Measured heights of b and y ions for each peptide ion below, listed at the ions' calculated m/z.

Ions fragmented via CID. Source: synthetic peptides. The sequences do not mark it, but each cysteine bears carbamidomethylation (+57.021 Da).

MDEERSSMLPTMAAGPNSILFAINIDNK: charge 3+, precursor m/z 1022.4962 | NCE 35
376.183; 7 <y(3)>
467.753; 1 <y(8)^2>
489.267; 8 <y(4)>
505.160; 1 <b(4)>
524.295; 2 <y(9)^2>
540.228; 1 <b(9)^2>
580.837; 3 <y(10)^2>
588.755; 4 <b(10)^2>
603.310; 46 <y(5)>
624.353; 3 <y(11)^2>
639.279; 6 <b(11)^2>
661.261; 2 <b(5)>
681.375; 3 <y(12)^2>
704.799; 4 <b(12)^2>
716.394; 28 <y(6)>
729.901; 16 <y(13)^2>
740.317; 15 <b(13)^2>
748.293; 6 <b(6)>
758.412; 23 <y(14)^2>
775.836; 13 <b(14)^2>
787.431; 44 <y(7)>
793.930; 21 <y(15)^2>
804.347; 20 <b(15)^2>
829.449; 9 <y(16)^2>
835.325; 8 <b(7)>
852.873; 5 <b(16)^2>
894.969; 3 <y(17)^2>
909.895; 7 <b(17)^2>
934.499; 51 <y(8)>
945.493; 7 <y(18)^2>
953.411; 17 <b(18)^2>
966.366; 25 <b(8)>
994.019; 100 <y(19)^2>
1009.953; 14 <b(19)^2>
1047.583; 49 <y(9)>
1050.562; 15 <y(20)^2>
1066.495; 23 <b(20)^2>
1079.450; 72 <b(9)>
1116.082; 6 <y(21)^2>
1140.029; 19 <b(21)^2>
1159.598; 5 <y(22)^2>
1160.667; 20 <y(10)>
1175.547; 27 <b(22)^2>
1176.502; 19 <b(10)>
1203.114; 6 <y(23)^2>
1232.089; 65 <b(23)^2>
1247.699; 10 <y(11)>
1277.550; 7 <b(11)>
1281.164; 6 <y(24)^2>
1289.111; 7 <b(24)^2>
1345.653; 30 <b(25)^2>
1361.742; 2 <y(12)>
1403.166; 14 <b(26)^2>
1408.591; 9 <b(12)>
1410.207; 6 <y(26)^2>
1458.795; 21 <y(13)>
1460.188; 13 <b(27)^2>
1479.628; 9 <b(13)>
1515.817; 27 <y(14)>
1550.665; 18 <b(14)>
1586.854; 12 <y(15)>
1607.686; 11 <b(15)>
1657.891; 5 <y(16)>
1704.739; 1 <b(16)>
1889.979; 1 <y(18)>

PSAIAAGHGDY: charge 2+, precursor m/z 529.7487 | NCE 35
182.081; 35 <y(1)>
185.092; 9 <b(2)>
256.129; 18 <b(3)>
297.108; 5 <y(2)>
310.127; 5 <y(6)^2>
345.646; 8 <y(7)^2>
353.188; 7 <b(8)^2>
354.130; 5 <y(3)>
369.213; 17 <b(4)>
381.698; 9 <b(9)^2>
402.188; 3 <y(8)^2>
437.706; 16 <y(9)^2>
439.212; 100 <b(10)^2>
440.250; 28 <b(5)>
481.222; 9 <y(10)^2>
491.188; 14 <y(4)>
511.287; 86 <b(6)>
548.210; 26 <y(5)>
568.309; 7 <b(7)>
619.247; 33 <y(6)>
690.284; 66 <y(7)>
705.368; 15 <b(8)>
762.389; 4 <b(9)>
803.368; 19 <y(8)>
874.405; 28 <y(9)>
877.416; 35 <b(10)>
961.437; 13 <y(10)>

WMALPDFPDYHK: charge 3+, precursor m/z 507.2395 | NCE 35
318.127; 11 <b(2)>
330.161; 16 <y(5)^2>
389.164; 4 <b(3)>
403.695; 55 <y(6)^2>
447.235; 3 <y(3)>
509.735; 7 <y(8)^2>
562.262; 4 <y(4)>
566.277; 11 <y(9)^2>
601.796; 100 <y(10)^2>
659.315; 30 <y(5)>
667.316; 18 <y(11)^2>
687.303; 3 <b(11)^2>
714.328; 14 <b(6)>
806.383; 4 <y(6)>
861.396; 2 <b(7)>
921.410; 2 <y(7)>
1018.463; 5 <y(8)>

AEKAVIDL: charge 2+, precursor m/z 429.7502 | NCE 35
132.102; 14 <y(1)>
201.087; 26 <b(2)>
247.129; 72 <y(2)>
329.182; 4 <b(3)>
360.213; 29 <y(3)>
364.203; 35 <b(7)^2>
400.219; 6 <b(4)>
459.281; 4 <y(4)>
499.287; 41 <b(5)>
530.318; 9 <y(5)>
612.372; 100 <b(6)>
658.413; 39 <y(6)>
727.398; 74 <b(7)>
787.456; 1 <y(7)>

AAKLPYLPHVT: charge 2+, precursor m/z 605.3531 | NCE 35
271.176; 9 <b(3)>
356.193; 3 <y(3)>
384.261; 62 <b(4)>
413.727; 1 <y(7)^2>
453.246; 28 <y(4)>
481.313; 1 <b(5)>
496.290; 26 <b(9)^2>
534.316; 14 <y(9)^2>
545.824; 45 <b(10)^2>
566.330; 4 <y(5)>
569.835; 2 <y(10)^2>
644.377; 3 <b(6)>
729.393; 3 <y(6)>
757.461; 20 <b(7)>
826.446; 100 <y(7)>
939.530; 21 <y(8)>
991.572; 3 <b(9)>

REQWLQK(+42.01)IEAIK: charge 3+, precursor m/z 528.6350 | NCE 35
260.197; 5 <y(2)>
286.151; 5 <b(2)>
287.184; 4 <y(5)^2>
300.648; 11 <b(4)^2>
331.234; 13 <y(3)>
357.190; 63 <b(5)^2>
372.237; 15 <y(6)^2>
414.210; 13 <b(3)>
421.219; 30 <b(6)^2>
436.266; 37 <y(7)^2>
460.277; 27 <y(4)>
492.808; 21 <y(8)^2>
506.272; 89 <b(7)^2>
562.814; 31 <b(8)^2>
573.361; 54 <y(5)>
585.848; 11 <y(9)^2>
600.289; 59 <b(4)>
627.336; 27 <b(9)^2>
649.877; 1 <y(10)^2>
662.854; 51 <b(10)^2>
713.373; 30 <b(5)>
714.398; 6 <y(11)^2>
719.396; 100 <b(11)^2>
743.466; 63 <y(6)>
841.432; 8 <b(6)>
871.525; 73 <y(7)>
984.609; 3 <y(8)>
1011.537; 4 <b(7)>